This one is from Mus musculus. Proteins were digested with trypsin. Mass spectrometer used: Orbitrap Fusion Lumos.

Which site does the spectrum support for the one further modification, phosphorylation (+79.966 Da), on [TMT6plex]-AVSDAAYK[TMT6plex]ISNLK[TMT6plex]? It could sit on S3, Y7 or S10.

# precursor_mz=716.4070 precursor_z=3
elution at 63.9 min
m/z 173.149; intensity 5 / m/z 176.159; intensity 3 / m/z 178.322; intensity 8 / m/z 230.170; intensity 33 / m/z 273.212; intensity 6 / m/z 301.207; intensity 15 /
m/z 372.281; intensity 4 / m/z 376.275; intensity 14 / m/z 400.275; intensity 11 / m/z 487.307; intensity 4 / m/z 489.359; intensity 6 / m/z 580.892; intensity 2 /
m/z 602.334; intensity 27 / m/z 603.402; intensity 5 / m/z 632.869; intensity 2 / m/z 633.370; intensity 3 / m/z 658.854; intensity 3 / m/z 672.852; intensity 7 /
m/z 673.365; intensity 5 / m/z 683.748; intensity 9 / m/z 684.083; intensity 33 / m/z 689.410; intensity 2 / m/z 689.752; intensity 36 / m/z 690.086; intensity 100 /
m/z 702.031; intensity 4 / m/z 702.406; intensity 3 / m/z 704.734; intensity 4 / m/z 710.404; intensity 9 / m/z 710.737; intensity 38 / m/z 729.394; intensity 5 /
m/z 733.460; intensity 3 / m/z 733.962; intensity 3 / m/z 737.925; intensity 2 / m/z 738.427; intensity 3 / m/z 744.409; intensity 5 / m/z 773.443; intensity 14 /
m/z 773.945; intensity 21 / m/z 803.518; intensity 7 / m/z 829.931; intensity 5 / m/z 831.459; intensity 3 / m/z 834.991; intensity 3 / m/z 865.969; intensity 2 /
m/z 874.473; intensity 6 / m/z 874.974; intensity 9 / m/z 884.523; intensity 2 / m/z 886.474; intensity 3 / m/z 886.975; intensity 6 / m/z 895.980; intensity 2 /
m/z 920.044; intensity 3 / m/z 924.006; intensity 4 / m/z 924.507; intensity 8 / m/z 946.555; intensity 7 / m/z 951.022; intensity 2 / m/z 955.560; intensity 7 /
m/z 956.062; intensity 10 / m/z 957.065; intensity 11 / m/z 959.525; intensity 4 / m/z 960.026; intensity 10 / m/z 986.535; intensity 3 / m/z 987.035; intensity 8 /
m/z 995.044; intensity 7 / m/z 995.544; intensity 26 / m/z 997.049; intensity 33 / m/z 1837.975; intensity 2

The modification sits at Y7, so the peptide is [TMT6plex]-AVSDAAY[Phospho]K[TMT6plex]ISNLK[TMT6plex]. b8 2+ at 672.852, b9 2+ at 729.394 and y5 at 803.518 will fit Y7 but will not fit S10. Ion evidence (b4 at 602.334, b6 at 744.409 and y9 2+ at 773.443) fits Y7, not S3.

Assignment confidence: 0.99
Peak annotations: 376.275 y1 | 489.359 y2 | 603.402 y3 | 803.518 y5 | 580.892 y6 2+ | 702.406 y7 2+ | 737.925 y8 2+ | 773.443 y9 2+ | 874.473 y11 2+ | 924.006 y12 2+ | 301.207 b1 | 400.275 b2 | 487.307 b3 | 602.334 b4 | 673.365 b5 | 744.409 b6 | 672.852 b8 2+ | 729.394 b9 2+ | 829.931 b11 2+ | 886.474 b12 2+ | 273.212 a1 | 372.281 a2 | 683.748 parent-H3PO4 3+ | 710.404 parent-H2O 3+ | 710.737 parent-NH3 3+ | 230.170 tag ion | 738.427 y8 2+ 13C | 773.945 y9 2+ 13C | 874.974 y11 2+ 13C | 886.975 b12 2+ 13C | 924.507 y12 2+ 13C